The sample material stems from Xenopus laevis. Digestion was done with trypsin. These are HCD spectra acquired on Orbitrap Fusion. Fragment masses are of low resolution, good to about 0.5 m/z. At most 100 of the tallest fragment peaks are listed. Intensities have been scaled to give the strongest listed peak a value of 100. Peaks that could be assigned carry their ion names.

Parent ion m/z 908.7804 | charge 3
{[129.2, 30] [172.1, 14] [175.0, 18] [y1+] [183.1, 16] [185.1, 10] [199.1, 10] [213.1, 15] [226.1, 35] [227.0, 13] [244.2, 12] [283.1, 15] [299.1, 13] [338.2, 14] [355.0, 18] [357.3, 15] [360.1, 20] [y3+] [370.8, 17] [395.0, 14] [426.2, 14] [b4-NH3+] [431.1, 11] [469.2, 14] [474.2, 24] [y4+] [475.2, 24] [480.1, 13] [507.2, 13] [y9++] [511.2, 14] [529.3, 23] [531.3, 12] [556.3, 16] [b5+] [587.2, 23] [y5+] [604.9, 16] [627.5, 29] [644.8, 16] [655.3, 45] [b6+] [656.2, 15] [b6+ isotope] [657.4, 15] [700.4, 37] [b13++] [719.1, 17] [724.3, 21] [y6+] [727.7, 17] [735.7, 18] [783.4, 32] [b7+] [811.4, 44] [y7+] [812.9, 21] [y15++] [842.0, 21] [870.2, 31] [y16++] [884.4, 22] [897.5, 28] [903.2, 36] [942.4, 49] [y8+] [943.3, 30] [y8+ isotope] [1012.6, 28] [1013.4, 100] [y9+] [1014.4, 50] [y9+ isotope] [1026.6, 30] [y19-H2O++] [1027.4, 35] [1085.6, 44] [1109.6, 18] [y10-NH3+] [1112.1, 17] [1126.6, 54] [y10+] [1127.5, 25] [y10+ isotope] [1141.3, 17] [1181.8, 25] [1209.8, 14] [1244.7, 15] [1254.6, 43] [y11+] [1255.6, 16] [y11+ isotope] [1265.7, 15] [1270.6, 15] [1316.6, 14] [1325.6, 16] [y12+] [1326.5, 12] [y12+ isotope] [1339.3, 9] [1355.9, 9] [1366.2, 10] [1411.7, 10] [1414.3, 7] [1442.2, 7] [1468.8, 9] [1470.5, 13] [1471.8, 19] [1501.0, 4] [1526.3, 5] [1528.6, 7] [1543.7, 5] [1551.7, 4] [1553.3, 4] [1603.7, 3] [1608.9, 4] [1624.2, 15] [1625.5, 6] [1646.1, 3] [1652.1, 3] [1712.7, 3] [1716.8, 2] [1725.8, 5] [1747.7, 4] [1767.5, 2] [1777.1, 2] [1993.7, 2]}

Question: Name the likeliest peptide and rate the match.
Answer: KENALVQMADGNQAQLAMSHLNGQR
Posterior probability: 0.99